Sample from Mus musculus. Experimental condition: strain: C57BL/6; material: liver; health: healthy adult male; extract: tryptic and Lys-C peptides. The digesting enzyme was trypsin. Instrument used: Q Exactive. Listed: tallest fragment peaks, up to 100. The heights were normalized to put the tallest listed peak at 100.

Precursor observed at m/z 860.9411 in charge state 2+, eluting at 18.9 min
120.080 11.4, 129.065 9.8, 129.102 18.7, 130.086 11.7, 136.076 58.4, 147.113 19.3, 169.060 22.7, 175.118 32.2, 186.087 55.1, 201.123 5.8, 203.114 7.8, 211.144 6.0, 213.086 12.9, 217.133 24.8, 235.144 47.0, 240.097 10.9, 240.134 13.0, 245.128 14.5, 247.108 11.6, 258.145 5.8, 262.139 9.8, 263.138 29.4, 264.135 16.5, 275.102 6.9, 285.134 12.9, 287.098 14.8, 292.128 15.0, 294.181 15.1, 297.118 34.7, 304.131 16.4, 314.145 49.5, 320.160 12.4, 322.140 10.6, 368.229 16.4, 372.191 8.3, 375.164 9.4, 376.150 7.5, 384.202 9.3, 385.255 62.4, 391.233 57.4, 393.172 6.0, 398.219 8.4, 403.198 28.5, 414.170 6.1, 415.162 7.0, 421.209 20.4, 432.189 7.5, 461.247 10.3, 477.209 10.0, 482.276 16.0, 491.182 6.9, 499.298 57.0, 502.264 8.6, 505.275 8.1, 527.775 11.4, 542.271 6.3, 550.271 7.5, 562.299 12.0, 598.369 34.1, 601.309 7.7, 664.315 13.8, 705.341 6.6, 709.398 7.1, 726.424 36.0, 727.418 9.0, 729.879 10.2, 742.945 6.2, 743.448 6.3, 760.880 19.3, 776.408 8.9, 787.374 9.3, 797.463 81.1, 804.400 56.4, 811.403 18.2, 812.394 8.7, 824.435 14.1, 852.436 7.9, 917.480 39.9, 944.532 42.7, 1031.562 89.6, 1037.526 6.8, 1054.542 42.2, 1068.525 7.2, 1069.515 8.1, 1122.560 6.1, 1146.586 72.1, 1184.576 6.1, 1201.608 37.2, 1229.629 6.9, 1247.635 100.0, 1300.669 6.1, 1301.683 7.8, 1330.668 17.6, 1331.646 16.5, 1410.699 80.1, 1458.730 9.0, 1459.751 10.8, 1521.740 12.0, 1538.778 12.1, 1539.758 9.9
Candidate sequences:
1. VYGTVFHINQGNPFK (confidence 99%)
Modified residues: none
Elemental formula: C81H117N21O21
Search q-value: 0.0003
Source protein: Glycine N-acyltransferase-like protein Keg1 (Keg1, Q9DCY0)
Protein's organism: Mus musculus
Observed mass: 1719.868 Da
Order not shown by the fragments: N9-Q10
Identified fragments:
120.080,imm. F
129.102,y1-H2O
130.086,y1-NH3
136.076,imm. Y
147.113,y1
235.144,a2
240.134,GTV-H2O internal
245.128,b2-H2O
258.145,GTV internal
263.138,b2
294.181,y2
304.131,YGT-H2O internal
320.160,b3
322.140,YGT internal
384.202,VFH internal
391.233,y3
398.219,FHI internal
403.198,b4-H2O
414.170,NQGN internal
421.209,b4
502.264,b5-H2O
505.275,y4
527.775,y9^2+
562.299,y5
601.309,y10^2+
705.341,b13-H2O^2+
729.879,y13^2+
776.408,a7
787.374,y7-NH3
804.400,b7
811.403,y14^2+
852.436,prec-NH3^2+
917.480,b8
1037.526,y9-NH3
1054.542,y9
1184.576,y10-NH3
1201.608,y10
1300.669,y11
1301.683,y11 13C
1330.668,b12
1410.699,b13-NH3
1458.730,y13